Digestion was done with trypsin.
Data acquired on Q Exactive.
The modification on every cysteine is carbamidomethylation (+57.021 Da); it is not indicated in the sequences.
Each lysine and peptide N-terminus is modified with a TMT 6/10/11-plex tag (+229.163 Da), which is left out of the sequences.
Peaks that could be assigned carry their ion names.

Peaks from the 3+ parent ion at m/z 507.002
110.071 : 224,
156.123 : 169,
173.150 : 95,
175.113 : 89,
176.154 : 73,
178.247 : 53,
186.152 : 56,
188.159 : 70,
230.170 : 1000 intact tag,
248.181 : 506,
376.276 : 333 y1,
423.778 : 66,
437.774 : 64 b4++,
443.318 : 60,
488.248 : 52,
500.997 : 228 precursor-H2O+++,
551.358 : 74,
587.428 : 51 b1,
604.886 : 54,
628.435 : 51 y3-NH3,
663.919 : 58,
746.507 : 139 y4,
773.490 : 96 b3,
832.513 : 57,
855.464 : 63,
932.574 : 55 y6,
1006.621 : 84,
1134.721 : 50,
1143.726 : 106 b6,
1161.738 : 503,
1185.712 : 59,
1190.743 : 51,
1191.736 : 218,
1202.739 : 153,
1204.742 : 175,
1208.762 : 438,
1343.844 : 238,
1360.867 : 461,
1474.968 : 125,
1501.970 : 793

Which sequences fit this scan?
KGETLRK
Confidence: strong, 95%
Close rivals: nothing close